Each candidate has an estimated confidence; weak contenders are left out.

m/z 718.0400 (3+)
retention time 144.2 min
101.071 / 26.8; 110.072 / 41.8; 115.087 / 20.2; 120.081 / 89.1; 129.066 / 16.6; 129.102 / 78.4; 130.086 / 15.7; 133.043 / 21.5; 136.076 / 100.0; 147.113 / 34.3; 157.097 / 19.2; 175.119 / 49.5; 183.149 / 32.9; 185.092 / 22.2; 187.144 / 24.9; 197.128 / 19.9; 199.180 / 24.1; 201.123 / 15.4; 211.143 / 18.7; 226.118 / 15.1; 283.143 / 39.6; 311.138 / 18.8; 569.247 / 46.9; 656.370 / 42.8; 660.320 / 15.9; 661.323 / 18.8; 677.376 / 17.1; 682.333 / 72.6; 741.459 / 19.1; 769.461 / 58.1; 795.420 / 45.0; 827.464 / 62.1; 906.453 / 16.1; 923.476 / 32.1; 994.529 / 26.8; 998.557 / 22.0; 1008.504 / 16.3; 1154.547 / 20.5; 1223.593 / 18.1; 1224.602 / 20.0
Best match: AVRDTLITQC[+57.0215]AQILAC[+57.0215]YR, probability 99%
Monoisotopic mass: 2151.0929 Da
Precursor mass error: +2.5 ppm
Share of listed intensity explained: 46%
Cleavages seen: 9 of 17
Protein: Protein transport protein Sec24C (SEC24C, P53992)
Measured neutral mass: 2151.098 Da
Residues whose order the peaks leave open: A1-L6, T8-Q9, A15-Y17
Matched peaks:
101.07 → immonium Q
133.04 → immonium C(cam)
136.08 → immonium Y
175.12 → y1
569.25 → y4
656.37 → b6
682.33 → y5
741.46 → a7
769.46 → b7
795.42 → y6
906.45 → y7-NH3
923.48 → y7
994.53 → y8
998.56 → b9
1154.55 → y9

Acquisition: organism=Homo sapiens. Sample conditions: material: fibroblast cells; treatment: interleukin 1-beta; extract: nuclear protein fraction; method: data-dependent LC-MS/MS, Q Exactive, label-free. The proteins had been digested by trypsin. Fragmentation used: HCD.